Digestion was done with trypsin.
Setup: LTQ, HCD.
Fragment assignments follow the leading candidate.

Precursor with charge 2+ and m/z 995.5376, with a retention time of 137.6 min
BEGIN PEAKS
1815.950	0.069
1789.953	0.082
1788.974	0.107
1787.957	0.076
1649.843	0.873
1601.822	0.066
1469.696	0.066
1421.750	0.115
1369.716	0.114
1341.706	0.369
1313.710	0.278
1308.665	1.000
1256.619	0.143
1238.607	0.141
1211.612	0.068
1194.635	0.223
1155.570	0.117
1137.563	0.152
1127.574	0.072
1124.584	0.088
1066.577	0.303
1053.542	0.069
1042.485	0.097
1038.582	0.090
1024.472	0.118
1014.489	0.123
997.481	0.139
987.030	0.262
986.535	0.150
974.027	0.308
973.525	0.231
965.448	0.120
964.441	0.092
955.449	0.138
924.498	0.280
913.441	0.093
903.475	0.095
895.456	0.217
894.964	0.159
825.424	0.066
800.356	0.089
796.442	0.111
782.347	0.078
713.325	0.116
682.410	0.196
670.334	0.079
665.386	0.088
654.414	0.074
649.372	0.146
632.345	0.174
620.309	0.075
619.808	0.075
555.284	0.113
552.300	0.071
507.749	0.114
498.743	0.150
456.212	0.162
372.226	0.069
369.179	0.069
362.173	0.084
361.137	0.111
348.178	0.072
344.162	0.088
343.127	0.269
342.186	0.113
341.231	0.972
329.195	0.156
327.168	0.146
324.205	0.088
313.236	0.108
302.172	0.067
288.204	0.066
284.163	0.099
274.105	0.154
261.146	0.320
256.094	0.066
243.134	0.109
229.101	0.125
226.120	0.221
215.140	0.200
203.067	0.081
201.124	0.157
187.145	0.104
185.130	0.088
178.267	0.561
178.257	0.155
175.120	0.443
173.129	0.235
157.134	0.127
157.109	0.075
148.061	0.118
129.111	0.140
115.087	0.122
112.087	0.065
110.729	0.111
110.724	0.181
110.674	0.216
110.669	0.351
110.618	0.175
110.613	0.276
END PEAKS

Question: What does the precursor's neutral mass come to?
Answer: 1989.061 Da, which is the difference m/z − 1.00728 multiplied by 2.

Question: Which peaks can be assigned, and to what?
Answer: 175.120 = y1, 288.204 = y2, 649.372 = y5, 796.442 = y6, 924.498 = y7, 1053.542 = y8, 1124.584 = y9, 1211.612 = y10, 1308.665 = y11, 1421.750 = y12, 1649.843 = y14, 825.424 = y14++, 903.475 = y15++, 185.130 = b2, 341.231 = b3, 682.410 = b6, 1066.577 = b10, 1194.635 = b11, 1341.706 = b12, 1601.822 = b14, 1815.950 = b16, 157.109 = y1-H2O, 372.226 = y3-NH3, 632.345 = y5-NH3, 894.964 = y15-NH3++, 324.205 = b3-NH3, 552.300 = b5-NH3, 665.386 = b6-NH3, 157.134 = a2, 313.236 = a3, 654.414 = a6, 1038.582 = a10, 1313.710 = a12, 1787.957 = a16, 986.535 = precursor-H2O++, 987.030 = precursor-NH3++, 187.145 = int. TL-CO, 215.140 = int. TL, 229.101 = int. PM, 342.186 = int. PML, 344.162 = int. PYT-H2O, 362.173 = int. PYT, 112.087 = imm R-NH3, 1788.974 = a16 M+1

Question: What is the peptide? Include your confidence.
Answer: AIRPMLPSAEQFPYTLR
Confidence: 99%
Likely interfering peptide: LEPQTGGGSGASITISDASIE, 2+, precursor 995.49. Ions: 148.061 = y1, 243.134 = b2, 261.146 = y2, 348.178 = y3, 955.449 = b11, 1042.485 = b12, 1155.570 = b13, 1256.619 = b14